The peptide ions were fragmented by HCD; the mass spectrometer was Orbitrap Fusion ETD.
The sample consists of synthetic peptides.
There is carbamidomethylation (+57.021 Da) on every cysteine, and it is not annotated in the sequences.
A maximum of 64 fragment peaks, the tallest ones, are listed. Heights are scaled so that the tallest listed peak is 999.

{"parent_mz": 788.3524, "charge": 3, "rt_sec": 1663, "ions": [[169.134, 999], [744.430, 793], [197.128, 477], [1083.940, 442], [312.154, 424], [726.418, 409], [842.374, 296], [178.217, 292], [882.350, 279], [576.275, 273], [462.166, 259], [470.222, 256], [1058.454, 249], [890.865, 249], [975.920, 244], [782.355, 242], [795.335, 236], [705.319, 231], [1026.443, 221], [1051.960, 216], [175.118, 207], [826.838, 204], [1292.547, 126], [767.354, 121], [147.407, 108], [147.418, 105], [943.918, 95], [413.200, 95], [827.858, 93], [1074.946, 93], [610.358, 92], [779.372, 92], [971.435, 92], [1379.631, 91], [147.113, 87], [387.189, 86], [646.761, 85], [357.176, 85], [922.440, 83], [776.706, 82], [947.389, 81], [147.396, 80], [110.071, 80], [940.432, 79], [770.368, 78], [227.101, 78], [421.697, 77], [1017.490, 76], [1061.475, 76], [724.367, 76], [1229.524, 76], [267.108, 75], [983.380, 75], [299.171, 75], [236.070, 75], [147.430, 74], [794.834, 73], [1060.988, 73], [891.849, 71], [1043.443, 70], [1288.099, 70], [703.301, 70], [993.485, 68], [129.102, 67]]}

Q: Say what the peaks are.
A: y1 +R 175.118, y5 576.275, y6 +E 705.319, y7 +H 842.374, y7++ 421.697, y8 +E 971.435, y9 +S 1058.454, y11 +SM(ox) 1292.547, y11++ 646.761, y12++ +I 703.301, y14++ +CS 826.838, y15++ +Q 890.865, y16++ +I 947.389, y17++ +G 975.920, y18++ +T 1026.443, y19++ +D 1083.940, b2 +PV 197.128, b3 +D 312.154, b4 +T 413.200, b5 +G 470.222, y14-CH4SO++ 794.834, y15-NH3++ 882.350, y17-CH4SO++ 943.918, y19-CH4SO++ 1051.960, y19-H2O++ 1074.946, b9-H2O 940.432, a2 169.134, parent-H2O+++ 782.355, int EH 267.108, int GIQ 299.171, int DTGI 387.189, Imm-H 110.071

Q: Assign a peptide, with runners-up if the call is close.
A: PVDTGIQCSISM(ox)SEHEANSER (0.90)

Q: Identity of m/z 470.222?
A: m/z 470.222 represents b5, namely the first 5 residues (PVDTG), charge 1+.

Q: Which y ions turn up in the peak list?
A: y1, y5, y6, y7, y8, y9, y11, y12, y14, y15, y16, y17, y18 and y19.

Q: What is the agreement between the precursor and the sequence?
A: Calculated m/z: 788.3461; error: +8.0 ppm.

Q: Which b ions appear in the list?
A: b2, b3, b4 and b5.